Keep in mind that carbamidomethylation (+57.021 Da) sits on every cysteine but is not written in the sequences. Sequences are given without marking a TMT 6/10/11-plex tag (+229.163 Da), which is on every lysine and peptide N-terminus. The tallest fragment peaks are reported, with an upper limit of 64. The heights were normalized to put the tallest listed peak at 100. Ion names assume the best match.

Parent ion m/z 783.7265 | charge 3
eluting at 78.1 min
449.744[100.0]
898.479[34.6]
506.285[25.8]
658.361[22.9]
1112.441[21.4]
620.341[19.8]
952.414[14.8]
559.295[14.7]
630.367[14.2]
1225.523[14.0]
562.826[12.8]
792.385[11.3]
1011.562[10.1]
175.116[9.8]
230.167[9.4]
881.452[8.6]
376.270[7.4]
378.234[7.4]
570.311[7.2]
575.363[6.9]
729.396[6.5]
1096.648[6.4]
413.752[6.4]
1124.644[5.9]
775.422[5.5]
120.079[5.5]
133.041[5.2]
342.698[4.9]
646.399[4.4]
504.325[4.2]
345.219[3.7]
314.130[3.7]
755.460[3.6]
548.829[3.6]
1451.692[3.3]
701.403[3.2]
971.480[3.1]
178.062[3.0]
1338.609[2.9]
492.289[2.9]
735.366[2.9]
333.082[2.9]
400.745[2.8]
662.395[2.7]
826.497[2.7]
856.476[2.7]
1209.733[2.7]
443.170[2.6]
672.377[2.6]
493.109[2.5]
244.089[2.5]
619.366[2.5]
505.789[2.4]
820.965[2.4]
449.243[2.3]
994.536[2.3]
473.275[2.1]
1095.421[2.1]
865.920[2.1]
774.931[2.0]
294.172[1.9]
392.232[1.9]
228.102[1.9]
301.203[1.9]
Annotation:
- 449.744: b7++
- 898.479: b7
- 506.285: b8++
- 1112.441: y9
- 620.341: y5
- 952.414: y8
- 1225.523: y10
- 562.826: b9++
- 792.385: y7
- 1011.562: b8
- 175.116: y1
- 230.167: cleaved tag
- 881.452: b7-NH3
- 570.311: b4-NH3
- 1096.648: a9
- 1124.644: b9
- 120.079: F immonium
- 133.041: C(cam) immonium
- 342.698: b5++
- 345.219: y3
- 1451.692: y12
- 1338.609: y11
- 735.366: y6
- 333.082: internal-CGD
- 493.109: internal-CCGD
- 619.366: b10++
- 994.536: b8-NH3
- 473.275: y4
- 1095.421: y9-NH3
- 294.172: b4++
- 392.232: b6++
Suggested sequence: RGSGPVDLLLCCGDFQAVR
Estimated probability: 0.99
PTMs: only the fixed ones | Calculated monoisotopic mass: 2348.1932 Da | Bonds covered: 14 of 18 | Measured neutral mass: 2348.158 Da | Residues the ladder does not order: R1-G4, A17-V18

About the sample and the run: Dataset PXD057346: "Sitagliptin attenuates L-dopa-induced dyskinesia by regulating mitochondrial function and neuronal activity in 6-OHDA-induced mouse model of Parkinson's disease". Origin (species): Mus musculus. Sample details: run type: fraction series; material: striatum; mixed conditions: vehicle + L-dopa and sitagliptin + L-dopa; fraction: fraction 11. Cleavage enzyme: trypsin. Setup: Orbitrap Exploris 240, HCD.